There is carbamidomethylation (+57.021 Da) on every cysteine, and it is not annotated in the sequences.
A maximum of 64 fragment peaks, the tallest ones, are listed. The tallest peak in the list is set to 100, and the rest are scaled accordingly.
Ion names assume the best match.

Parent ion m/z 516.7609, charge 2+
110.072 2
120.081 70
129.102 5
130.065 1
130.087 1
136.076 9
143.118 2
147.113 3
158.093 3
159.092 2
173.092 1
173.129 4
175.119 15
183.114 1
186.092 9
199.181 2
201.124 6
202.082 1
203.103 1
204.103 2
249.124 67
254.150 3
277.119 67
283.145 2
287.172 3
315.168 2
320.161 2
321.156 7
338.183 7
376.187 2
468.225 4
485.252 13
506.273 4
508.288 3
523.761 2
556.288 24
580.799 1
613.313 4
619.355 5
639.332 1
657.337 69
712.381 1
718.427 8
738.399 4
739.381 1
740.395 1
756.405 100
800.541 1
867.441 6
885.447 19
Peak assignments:
* 175.119 = y1 +R
* 338.183 = y2 +Y
* 485.252 = y3 +F
* 556.288 = y4 +A
* 657.337 = y5 +T
* 756.405 = y6 +V
* 885.447 = y7 +E
* 277.119 = b2 +FE
* 376.187 = b3 +V
* 158.093 = y1-NH3
* 321.156 = y2-NH3
* 468.225 = y3-NH3
* 639.332 = y5-H2O
* 738.399 = y6-H2O
* 739.381 = y6-NH3
* 867.441 = y7-H2O
* 249.124 = a2
* 173.092 = int(TA)
* 173.129 = int(VT-CO)
* 183.114 = int(VT-H2O)
* 201.124 = int(VT)
* 320.161 = int(TAF)
* 120.081 = immonium F
* 136.076 = immonium Y
Peptide call: FEVTAFYR (prob. 99%)
Modifications: none | Precursor error: -0.4 ppm | Matched intensity: 88% | Organism: Homo sapiens | Order not shown by the fragments: none

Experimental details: The sample material stems from Homo sapiens. Spectra were acquired by HCD fragmentation.